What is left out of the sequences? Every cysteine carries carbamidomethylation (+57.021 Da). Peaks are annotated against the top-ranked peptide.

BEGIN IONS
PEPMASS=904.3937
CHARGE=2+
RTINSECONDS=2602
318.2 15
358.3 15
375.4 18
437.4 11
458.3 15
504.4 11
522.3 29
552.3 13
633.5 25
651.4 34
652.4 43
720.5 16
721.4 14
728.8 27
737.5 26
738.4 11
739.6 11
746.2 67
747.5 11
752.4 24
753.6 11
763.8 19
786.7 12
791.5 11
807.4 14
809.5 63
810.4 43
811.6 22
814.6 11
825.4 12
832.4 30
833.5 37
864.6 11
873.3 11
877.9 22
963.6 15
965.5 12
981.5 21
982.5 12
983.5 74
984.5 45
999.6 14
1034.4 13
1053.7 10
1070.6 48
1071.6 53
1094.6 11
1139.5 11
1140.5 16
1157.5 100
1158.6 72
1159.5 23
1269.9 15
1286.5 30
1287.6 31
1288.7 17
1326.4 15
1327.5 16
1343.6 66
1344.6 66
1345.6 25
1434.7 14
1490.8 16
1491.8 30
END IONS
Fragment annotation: 375.4 y3 +NNK; 752.4 y6 +TEM[+15.9949]; 809.5 y7 +G; 983.5 y9 +SS; 1070.6 y10 +S; 1157.5 y11 +S; 1286.5 y12 +E; 1343.6 y13 +G; 1490.8 y14 +F; 746.2 y14++; 318.2 b3 +FAV; 738.4 b7; 825.4 b8 +S; 999.6 b10 +SS; 791.5 y7-H2O; 965.5 y9-H2O; 1140.5 y11-NH3; 504.4 b5-H2O; 720.5 b7-H2O; 807.4 b8-H2O; 981.5 b10-H2O; 437.4 a4; 522.3 y4 or b5; 651.4 b6 or y5; 1139.5 b12-H2O or y11-H2O; 753.6 y6 M+1; 982.5 b10-H2O M+1; 984.5 y9 M+1; 1158.6 y11 M+1; 1344.6 y13 M+1
Suggested sequence: FAVFGESSSSGTEM[+15.9949]NNK
Certainty: near certain
Monoisotopic mass: 1806.7730 Da
Mass error: -0.1 ppm
Cleavages seen: 9 of 16
Source protein: Tubulin polymerization promoting protein family member 2 (TPPP2, A0A8D0QLY7)
Residues: 12-28
Organism: Sus scrofa

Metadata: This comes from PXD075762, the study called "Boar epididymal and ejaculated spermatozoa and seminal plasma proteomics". Derived from Sus scrofa domesticus. Experimental condition: strain: Pietrain; material: ejaculated spermatozoa; health: mature fertile; fraction: gel band 17; extract: SDS extraction, SDS-PAGE in-gel tryptic digest. The digest was prepared with trypsin. Data were collected with CID fragmentation on LTQ Orbitrap Velos. Fragment tolerance: 0.5 m/z.